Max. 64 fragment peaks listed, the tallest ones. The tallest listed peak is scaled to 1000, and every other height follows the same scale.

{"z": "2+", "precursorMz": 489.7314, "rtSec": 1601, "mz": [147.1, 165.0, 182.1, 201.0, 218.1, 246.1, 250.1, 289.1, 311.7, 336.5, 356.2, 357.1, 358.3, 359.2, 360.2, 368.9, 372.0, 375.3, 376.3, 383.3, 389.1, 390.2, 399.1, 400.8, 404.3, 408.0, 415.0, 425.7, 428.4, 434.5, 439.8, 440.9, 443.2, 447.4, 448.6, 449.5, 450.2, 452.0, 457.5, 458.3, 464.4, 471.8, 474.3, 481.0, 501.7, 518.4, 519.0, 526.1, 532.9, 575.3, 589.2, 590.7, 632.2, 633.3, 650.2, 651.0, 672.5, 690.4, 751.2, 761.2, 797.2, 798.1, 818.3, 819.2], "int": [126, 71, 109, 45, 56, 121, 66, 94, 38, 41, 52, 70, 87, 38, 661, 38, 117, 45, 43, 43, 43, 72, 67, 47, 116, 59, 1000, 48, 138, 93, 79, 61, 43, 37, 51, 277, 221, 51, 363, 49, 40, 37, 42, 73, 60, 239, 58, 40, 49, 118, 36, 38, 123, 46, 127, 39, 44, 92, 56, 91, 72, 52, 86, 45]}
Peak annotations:
y(1): 147.1
b(2): 218.1
y(2): 246.1
b(3): 289.1
y(3)-NH3: 358.3
y(3): 375.3
y(4): 474.3
y(5): 575.3
y(6): 690.4
y(7): 761.2
y(8): 818.3
y(8)+i: 819.2
Match: C[Carbamidomethyl]GADTVEVK [0.99]
PTMs: carbamidomethylation on C1; Molecular formula: C39H67N11O16S; Calculated monoisotopic mass: 977.4488 Da; Error: -0.6 ppm; Share of listed intensity explained: 15%; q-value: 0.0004; Protein: Cyclic-di-AMP phosphodiesterase (HMPREF0389_01693, E8RK94); Residues: 525-533; Species: Filifactor alocis; Order not shown by the fragments: none

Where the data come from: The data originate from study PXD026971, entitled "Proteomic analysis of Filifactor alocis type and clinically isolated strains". In terms of species, the sample is from Filifactor alocis. Sample details: material: cells; medium: fastidious anaerobe agar; time: 3 days; extract: tryptic digest (PreOmics iST). Protease: trypsin. Peptides were fragmented with HCD and the spectra were recorded on Orbitrap Fusion. MS2 resolution: low (0.5 m/z tolerance).